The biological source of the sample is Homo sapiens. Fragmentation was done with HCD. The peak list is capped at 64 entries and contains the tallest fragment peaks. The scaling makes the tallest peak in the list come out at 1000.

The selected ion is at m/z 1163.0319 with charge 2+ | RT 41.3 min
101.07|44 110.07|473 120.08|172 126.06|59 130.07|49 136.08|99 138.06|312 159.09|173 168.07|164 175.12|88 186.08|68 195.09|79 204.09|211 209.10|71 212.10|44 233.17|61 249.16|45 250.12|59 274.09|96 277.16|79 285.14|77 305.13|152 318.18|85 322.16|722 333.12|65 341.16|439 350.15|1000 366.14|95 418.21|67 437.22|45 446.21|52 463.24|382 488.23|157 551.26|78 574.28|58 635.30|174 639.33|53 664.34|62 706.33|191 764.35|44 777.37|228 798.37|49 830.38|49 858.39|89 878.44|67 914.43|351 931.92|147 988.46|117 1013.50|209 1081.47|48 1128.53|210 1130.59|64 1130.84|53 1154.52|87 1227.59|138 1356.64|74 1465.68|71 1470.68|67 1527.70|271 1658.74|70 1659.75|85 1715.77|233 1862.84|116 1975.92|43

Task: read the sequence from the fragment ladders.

Neutral mass 2324.049 Da (precursor m/z 1163.0319, 2+).

y series, C-terminal residue first, counted from water plus a proton (19.018):
y ion 341.16: +322.14 = an unassigned stretch
y ion 488.23: +147.07 = F
y ion 635.30: +147.07 = F
y ion 706.33: +71.03 = A
y ion 777.37: +71.04 = A
y ion 914.43: +137.06 = H
y ion 1013.50: +99.07 = V
y ion 1128.53: +115.03 = D
y ion 1227.59: +99.06 = V
y ion 1356.64: +129.05 = E
y ion 1470.68: +114.04 = N
y ion 1527.70: +57.02 = G
y ion 1658.74: +131.04 = M
y ion 1715.77: +57.03 = G
y ion 1862.84: +147.07 = F
y ion 1975.92: +113.08 = L/I
Subtract the last y ion from the whole peptide (MH+): 349.14 = maybe W + Y; order not shown

The b series goes from the N-terminus, and its starting value is a proton (1.007):
b2 350.15: +349.14 = maybe W + Y; order not shown
b3 463.24: +113.09 = L/I
b ion 798.37: +335.13 = an unassigned stretch

These steps get as far as <gap 349.14>LFGMGNEVDVHAAFF<gap 322.14>, leaving the gaps open. Any L could be I.

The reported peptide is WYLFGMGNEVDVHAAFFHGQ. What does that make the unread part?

349.14 = WY (calculated 349.143)
322.14 = HGQ (calculated 322.139)
The whole peptide comes to 2324.047 Da, against 2324.049 measured.

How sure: very strong
Assignments:
m/z 101.07: imm(Q)
m/z 110.07: imm(H)
m/z 120.08: imm(F)
m/z 136.08: imm(Y)
m/z 159.09: imm(W)
m/z 195.09: internal HG
m/z 209.10: internal HA
m/z 249.16: internal YL-CO
m/z 277.16: internal YL
m/z 285.14: internal FH
m/z 318.18: internal LFG
m/z 322.16: a2
m/z 341.16: y3
m/z 350.15: b2
m/z 463.24: b3
m/z 488.23: y4
m/z 635.30: y5
m/z 706.33: y6
m/z 764.35: y14^2
m/z 777.37: y7
m/z 798.37: b6
m/z 858.39: y16^2
m/z 914.43: y8
m/z 931.92: y17^2
m/z 988.46: y18^2
m/z 1013.50: y9
m/z 1128.53: y10
m/z 1154.52: prec-NH3^2
m/z 1227.59: y11
m/z 1356.64: y12
m/z 1470.68: y13
m/z 1527.70: y14
m/z 1658.74: y15
m/z 1659.75: y15+i
m/z 1715.77: y16
m/z 1862.84: y17
m/z 1975.92: y18